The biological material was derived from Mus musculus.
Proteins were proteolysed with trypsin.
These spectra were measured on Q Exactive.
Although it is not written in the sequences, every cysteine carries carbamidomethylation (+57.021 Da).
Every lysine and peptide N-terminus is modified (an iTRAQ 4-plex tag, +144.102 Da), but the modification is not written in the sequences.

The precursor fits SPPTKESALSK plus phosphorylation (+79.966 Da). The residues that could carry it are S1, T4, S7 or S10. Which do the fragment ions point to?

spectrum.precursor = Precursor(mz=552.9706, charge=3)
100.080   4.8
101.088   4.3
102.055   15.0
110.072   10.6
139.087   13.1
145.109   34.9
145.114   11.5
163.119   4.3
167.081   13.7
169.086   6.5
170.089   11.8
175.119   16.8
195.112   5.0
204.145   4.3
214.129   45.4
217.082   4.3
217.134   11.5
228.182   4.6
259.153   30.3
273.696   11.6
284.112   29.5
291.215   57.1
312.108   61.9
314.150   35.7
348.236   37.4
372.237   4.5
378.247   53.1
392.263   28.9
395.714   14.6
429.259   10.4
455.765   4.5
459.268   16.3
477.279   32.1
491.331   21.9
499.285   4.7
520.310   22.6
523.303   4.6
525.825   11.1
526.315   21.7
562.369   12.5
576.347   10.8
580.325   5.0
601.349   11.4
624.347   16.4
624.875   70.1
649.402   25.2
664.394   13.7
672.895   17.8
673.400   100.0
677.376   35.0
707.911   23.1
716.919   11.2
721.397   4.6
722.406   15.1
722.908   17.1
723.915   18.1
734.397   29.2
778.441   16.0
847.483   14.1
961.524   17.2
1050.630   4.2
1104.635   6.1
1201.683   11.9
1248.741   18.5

Modified at S1: S(+79.97)PPTKESALSK. The ion evidence from b1 at 312.108, y9(2+) at 624.875 and y10(2+) at 673.400 matches a modified S1 and not a modification on T4. Take b1 at 312.108, y9(2+) at 624.875 and y10(2+) at 673.400: this evidence fits S1 and not S7. Compatible with b1 at 312.108, y9(2+) at 624.875 and y10(2+) at 673.400: S1. Not compatible: S10.

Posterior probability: 0.99
Peaks accounted for: 291.22 = y1; 378.25 = y2; 491.33 = y3; 562.37 = y4; 649.40 = y5; 778.44 = y6; 1050.63 = y7; 525.83 = y7(2+); 576.35 = y8(2+); 1248.74 = y9; 624.88 = y9(2+); 673.40 = y10(2+); 312.11 = b1; 664.39 = y10-H2O(2+); 455.77 = b6-H3PO4(2+); 499.29 = b7-H3PO4(2+); 284.11 = a1; 520.31 = p-H3PO4(3+); 195.11 = internal PP; 217.08 = internal ES; 102.06 = imm(E); 145.11 = cleaved tag